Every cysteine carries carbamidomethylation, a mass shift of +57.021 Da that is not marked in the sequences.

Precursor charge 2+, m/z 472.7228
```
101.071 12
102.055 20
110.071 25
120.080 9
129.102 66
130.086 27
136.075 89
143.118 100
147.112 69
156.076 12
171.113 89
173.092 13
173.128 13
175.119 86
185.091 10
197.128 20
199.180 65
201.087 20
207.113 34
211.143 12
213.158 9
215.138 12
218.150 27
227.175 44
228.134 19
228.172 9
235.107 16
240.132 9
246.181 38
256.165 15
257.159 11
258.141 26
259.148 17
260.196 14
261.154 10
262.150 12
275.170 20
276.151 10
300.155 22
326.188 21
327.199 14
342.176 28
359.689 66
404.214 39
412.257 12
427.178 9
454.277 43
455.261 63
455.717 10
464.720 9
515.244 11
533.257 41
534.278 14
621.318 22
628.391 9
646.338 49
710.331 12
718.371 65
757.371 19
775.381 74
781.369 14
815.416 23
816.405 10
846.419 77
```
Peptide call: YAEYAEAK [95%]
Modified residues: none | Calculated monoisotopic mass: 943.4287 Da | Error: +2.5 ppm | Intensity explained: 20% | Cleavages seen: 4 of 7 | Residues the ladder does not order: E3-E6
Explained peaks: 102.055: imm(E); 129.102: y1-H2O; 130.086: y1-NH3; 136.075: imm(Y); 147.112: y1; 207.113: a2; 218.150: y2; 235.107: b2; 710.331: y6; 781.369: y7

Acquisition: The sample comes from Arabidopsis thaliana. Conditions of this sample: material: anthers; time: flower stage 12-15; genotype: QQS overexpression (35S:QQS-GFP); extract: anti-GFP immunoprecipitation. Proteins were proteolysed with trypsin. Fragmentation was carried out by HCD, with LTQ as the instrument.